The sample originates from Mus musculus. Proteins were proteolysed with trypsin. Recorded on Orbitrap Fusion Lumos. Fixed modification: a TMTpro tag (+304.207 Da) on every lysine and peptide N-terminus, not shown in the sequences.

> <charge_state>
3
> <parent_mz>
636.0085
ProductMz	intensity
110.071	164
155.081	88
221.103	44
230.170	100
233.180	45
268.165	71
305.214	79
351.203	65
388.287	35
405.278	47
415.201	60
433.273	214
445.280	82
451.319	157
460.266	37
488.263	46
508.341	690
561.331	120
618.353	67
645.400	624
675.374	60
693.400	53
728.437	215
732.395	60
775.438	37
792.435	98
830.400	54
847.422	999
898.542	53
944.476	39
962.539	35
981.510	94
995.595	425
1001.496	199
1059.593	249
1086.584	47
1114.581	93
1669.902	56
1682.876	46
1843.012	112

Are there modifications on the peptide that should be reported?
Yes (oxidation on M10).

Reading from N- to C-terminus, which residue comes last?
It is lysine (K).

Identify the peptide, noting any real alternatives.
QQGGGDPGLM(ox)HGK
Certainty: very strong, 99%
Other contenders: none found

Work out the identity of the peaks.
110.071 imm(H); 155.081 internal PG; 268.165 internal PGL; 305.214 intact tag; 405.278 a1; 415.201 internal PGLM(ox); 433.273 b1; 451.319 y1; 508.341 y2; 561.331 b2; 618.353 b3; 645.400 y3; 675.374 b4; 728.437 y4-CH4SO; 732.395 b5; 792.435 y4; 830.400 b6-NH3; 847.422 b6; 898.542 y6-CH4SO; 944.476 b7; 962.539 y6; 995.595 y7-CH4SO; 1001.496 b8; 1059.593 y7; 1086.584 a9; 1114.581 b9

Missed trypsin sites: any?
It has none.

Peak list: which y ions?
y1, y2, y3, y4, y6 and y7.

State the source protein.
Retinol dehydrogenase 14 (Rdh14, Q9ERI6), residues 33 to 45.